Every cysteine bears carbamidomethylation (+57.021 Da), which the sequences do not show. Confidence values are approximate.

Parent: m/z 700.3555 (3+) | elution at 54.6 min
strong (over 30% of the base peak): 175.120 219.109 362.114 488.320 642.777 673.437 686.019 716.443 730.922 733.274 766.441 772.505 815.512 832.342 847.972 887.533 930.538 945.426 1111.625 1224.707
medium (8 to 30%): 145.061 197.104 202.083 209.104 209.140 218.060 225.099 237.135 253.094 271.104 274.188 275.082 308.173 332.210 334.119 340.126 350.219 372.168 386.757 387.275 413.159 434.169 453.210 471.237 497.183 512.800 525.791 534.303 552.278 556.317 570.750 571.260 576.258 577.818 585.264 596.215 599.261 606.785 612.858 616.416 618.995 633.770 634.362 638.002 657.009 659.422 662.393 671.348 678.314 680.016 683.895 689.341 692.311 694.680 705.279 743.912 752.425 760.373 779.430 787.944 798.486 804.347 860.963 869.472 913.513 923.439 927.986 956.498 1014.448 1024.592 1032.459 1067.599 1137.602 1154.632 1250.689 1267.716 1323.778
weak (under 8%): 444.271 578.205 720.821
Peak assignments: y1 at 175.120, y2 at 274.188, y3 at 387.275, y4 at 488.320, y5 at 659.422, y6 at 716.443, y7 at 815.512, y8 at 930.538, y9 at 1067.599, y9++ at 534.303, y10 at 1154.632, y10++ at 577.818, y11 at 1267.716, y11++ at 634.362, y12++ at 683.895, y13++ at 752.425, y14++ at 787.944, y15++ at 869.472, y18+++ at 671.348, b2 at 145.061, b3 at 202.083, b4 at 362.114, b6 at 596.215, b7 at 733.274, b8 at 832.342, b9 at 945.426, b10 at 1032.459, b11++ at 585.264, b12++ at 642.777, b13++ at 692.311, b14++ at 720.821, y7-NH3 at 798.486, y8-NH3 at 913.513, y9-NH3++ at 525.791, y10-NH3 at 1137.602, y11-NH3 at 1250.689, y13-NH3++ at 743.912, y14-NH3++ at 779.430, y15-NH3++ at 860.963, b6-H2O at 578.205, b10-H2O at 1014.448, b11-H2O++ at 576.258, b12-H2O++ at 633.770, a4 at 334.119, a7 at 705.279, a8 at 804.347, prec-NH3+++ at 694.680, int. SH-CO at 197.104, int. AH at 209.104, int. HV-CO at 209.140, int. GC at 218.060, int. SH at 225.099, int. HV at 237.135, int. HD at 253.094, int. GGC at 275.082, int. AHV at 308.173, int. SHD at 340.126, int. HVI at 350.219, int. YAH at 372.168, int. ISHD at 453.210, int. YAHV at 471.237
Proposed peptide: SGGCYAHVISHDVGK(carb)TIVR (0.90)
Modifications: carbamylation on K15 | Elemental formula: C89H143N29O28S | Bonds covered: 18 of 18 | Species: Methanococcus maripaludis | Neutral mass: 2098.045 Da | Order not shown by the fragments: none

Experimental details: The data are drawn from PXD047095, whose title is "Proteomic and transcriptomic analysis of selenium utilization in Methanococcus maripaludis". Taxonomy: Methanococcus maripaludis. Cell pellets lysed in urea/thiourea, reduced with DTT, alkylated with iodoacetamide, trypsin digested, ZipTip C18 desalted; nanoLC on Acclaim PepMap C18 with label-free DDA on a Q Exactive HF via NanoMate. Digest: trypsin. Fragmentation | HCD.